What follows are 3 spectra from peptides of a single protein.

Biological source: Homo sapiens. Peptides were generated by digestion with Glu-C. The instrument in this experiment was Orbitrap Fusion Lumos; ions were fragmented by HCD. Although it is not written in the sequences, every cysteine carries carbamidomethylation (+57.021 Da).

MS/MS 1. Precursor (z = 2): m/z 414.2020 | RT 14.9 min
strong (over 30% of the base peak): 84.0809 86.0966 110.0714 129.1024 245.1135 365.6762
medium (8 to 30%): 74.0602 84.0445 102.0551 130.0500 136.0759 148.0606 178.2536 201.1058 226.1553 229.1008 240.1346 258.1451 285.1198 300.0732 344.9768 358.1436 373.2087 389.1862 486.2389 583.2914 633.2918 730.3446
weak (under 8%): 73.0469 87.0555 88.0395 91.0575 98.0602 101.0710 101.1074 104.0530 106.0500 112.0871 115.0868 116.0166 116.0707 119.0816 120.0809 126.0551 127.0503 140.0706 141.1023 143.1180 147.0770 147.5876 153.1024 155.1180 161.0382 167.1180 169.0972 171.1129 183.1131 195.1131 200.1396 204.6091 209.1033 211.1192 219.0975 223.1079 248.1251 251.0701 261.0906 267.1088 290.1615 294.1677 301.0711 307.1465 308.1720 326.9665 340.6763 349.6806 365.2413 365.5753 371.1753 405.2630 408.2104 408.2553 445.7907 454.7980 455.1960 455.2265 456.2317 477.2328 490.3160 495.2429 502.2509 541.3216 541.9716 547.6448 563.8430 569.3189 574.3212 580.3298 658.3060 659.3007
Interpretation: PPMEKPE (0.99)
Interpreted peaks: 148.0606 (y1), 245.1135 (y2), 373.2087 (y3), 502.2509 (y4), 633.2918 (y5), 730.3446 (y6), 365.6762 (y6(2+)), 195.1131 (b2), 455.1960 (b4), 583.2914 (b5), 340.6763 (b6(2+)), 130.0500 (y1-18), 167.1180 (a2), 358.1436 (int. PME), 371.1753 (int. MEK-18), 389.1862 (int. MEK), 486.2389 (int. PMEK), 84.0445 (immonium E-18), 84.0809 (immonium K-17), 101.1074 (immonium K), 102.0551 (immonium E), 104.0530 (immonium M)

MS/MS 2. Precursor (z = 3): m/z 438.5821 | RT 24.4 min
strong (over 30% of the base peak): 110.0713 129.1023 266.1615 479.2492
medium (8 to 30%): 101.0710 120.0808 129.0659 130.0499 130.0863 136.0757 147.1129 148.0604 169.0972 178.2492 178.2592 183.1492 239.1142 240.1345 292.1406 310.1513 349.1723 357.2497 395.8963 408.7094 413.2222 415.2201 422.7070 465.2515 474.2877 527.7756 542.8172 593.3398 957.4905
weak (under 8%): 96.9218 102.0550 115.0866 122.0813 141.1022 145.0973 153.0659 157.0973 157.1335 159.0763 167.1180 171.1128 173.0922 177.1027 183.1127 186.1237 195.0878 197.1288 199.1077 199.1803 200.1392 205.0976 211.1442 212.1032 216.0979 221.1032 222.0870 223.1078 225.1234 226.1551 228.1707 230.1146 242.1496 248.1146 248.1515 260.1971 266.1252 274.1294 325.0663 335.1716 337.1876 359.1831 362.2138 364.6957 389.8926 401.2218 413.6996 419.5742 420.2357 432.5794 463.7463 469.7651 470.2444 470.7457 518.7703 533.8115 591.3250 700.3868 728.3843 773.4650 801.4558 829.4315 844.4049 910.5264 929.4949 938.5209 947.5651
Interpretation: GATHSSRFIPLK (0.99)
Interpreted peaks: 147.1129 (y1), 260.1971 (y2), 357.2497 (y3), 947.5651 (y8), 474.2877 (y8(2+)), 542.8172 (y9(2+)), 362.2138 (y9(3+)), 593.3398 (y10(2+)), 395.8963 (y10(3+)), 419.5742 (y11(3+)), 129.0659 (b2), 230.1146 (b3), 349.1723 (b7(2+)), 844.4049 (b8), 422.7070 (b8(2+)), 957.4905 (b9), 479.2492 (b9(2+)), 527.7756 (b10(2+)), 129.1023 (y1-18), 130.0863 (y1-17), 533.8115 (y9-18(2+)), 212.1032 (b3-18), 413.6996 (b8-18(2+)), 470.2444 (b9-18(2+)), 518.7703 (b10-18(2+)), 101.0710 (a2), 929.4949 (a9), 432.5794 (prec-18(3+)), 292.1406 (int. ATH-18), 310.1513 (int. ATH), 110.0713 (immonium H), 120.0808 (immonium F), 470.7457 (b9-18(2+) M+1)

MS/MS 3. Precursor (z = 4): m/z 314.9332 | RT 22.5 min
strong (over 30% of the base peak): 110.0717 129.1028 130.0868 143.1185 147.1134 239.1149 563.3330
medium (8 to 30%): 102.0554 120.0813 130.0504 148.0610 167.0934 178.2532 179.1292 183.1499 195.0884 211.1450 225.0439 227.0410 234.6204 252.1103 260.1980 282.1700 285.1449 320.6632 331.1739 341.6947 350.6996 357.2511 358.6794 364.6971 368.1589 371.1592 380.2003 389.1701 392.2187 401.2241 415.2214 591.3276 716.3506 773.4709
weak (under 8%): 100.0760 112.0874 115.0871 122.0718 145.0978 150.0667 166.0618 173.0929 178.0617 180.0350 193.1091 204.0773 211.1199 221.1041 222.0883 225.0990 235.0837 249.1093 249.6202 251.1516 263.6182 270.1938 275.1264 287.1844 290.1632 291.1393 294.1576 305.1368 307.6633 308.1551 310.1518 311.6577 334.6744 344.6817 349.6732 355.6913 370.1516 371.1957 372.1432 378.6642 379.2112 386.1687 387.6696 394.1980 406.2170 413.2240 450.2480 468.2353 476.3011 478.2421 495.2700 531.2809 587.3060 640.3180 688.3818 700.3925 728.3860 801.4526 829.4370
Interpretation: ATHSSRFIPLK (0.99)
Interpreted peaks: 147.1134 (y1), 260.1980 (y2), 357.2511 (y3), 179.1292 (y3(2+)), 173.0929 (b2), 310.1518 (b3), 640.3180 (b6), 320.6632 (b6(2+)), 394.1980 (b7(2+)), 129.1028 (y1-18), 130.0868 (y1-17), 311.6577 (b6-18(2+)), 145.0978 (a2), 331.1739 (int. SSR), 468.2353 (int. HSSR), 478.2421 (int. SSRF), 110.0717 (immonium H), 112.0874 (immonium R-17), 120.0813 (immonium F)

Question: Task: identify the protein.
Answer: Small ribosomal subunit protein uS19 (RPS15, P62841).

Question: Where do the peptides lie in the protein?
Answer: PPMEKPE (68-74), GATHSSRFIPLK (134-145), ATHSSRFIPLK (135-145).

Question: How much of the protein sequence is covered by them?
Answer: 19 out of 145 residues (13%).